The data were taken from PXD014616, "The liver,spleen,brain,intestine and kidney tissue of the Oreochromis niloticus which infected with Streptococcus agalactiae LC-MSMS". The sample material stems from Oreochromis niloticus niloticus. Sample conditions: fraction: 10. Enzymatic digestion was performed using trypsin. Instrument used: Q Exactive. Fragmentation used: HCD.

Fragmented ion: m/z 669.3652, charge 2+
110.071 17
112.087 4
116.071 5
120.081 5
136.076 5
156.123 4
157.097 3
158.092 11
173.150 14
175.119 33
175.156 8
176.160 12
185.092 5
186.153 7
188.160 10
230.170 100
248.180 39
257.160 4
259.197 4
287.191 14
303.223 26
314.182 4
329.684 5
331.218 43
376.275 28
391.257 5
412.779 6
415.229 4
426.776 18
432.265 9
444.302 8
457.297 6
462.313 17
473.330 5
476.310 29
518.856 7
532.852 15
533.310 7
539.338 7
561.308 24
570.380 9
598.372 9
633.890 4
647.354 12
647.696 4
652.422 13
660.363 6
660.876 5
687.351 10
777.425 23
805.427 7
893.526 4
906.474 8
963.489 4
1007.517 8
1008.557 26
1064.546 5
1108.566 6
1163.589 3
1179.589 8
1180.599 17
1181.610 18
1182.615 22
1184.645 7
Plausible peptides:
1. [TMT6plex]-TTEPFTTGVR | 99%
Modifications: a TMT 6/10/11-plex tag on the N-terminus
Chemical formula: C56[13C]4H97N14[15N]O19
Calculated monoisotopic mass: 1336.7190 Da
Mass error: -2.3 ppm
From protein: SEC24 homolog C, COPII coat complex component (sec24c, A0A669BSR0)
Position in protein: 546-555
Organism: Oreochromis niloticus
Measured neutral mass: 1336.716 Da
Interpreted peaks:
112.09,immonium R-NH3
120.08,immonium F
158.09,y1-NH3
175.12,y1
230.17,tag ion
257.16,y2-NH3
303.22,a1
314.18,y3-NH3
331.22,b1
415.23,y4-NH3
432.27,b2
533.31,y5
561.31,b3
660.36,precursor-H2O^2
777.43,y7
805.43,b5
906.47,b6
1007.52,b7
1064.55,b8